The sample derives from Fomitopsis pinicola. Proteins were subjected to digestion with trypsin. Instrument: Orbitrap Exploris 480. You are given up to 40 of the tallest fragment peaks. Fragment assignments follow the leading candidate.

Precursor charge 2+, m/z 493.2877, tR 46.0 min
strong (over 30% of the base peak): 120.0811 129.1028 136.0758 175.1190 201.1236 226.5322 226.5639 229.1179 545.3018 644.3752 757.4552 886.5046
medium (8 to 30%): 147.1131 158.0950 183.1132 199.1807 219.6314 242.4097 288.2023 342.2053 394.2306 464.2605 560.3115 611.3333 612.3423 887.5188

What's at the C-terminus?
R, that is, arginine.

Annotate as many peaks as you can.
- 175.1190: y1 +R
- 288.2023: y2 +L
- 545.3018: y4 +QE
- 644.3752: y5 +V
- 757.4552: y6 +L
- 886.5046: y7 +E
- 229.1179: b2 +VE
- 342.2053: b3 +L
- 158.0950: y1-NH3
- 201.1236: a2

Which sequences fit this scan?
VELVQELR
Probability: 99%

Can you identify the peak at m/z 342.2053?
The signal at m/z 342.2053 is annotated b3: the first 3 residues (VEL), charge 1+.

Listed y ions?
y1, y2, y4, y5, y6 and y7.

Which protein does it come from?
histidine--tRNA ligase (FOMPIDRAFT_1127716, S8DXN9, Fomitopsis schrenkii), residues 486 to 493.

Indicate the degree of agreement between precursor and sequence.
Error +0.5 ppm vs. calculated m/z 493.2875.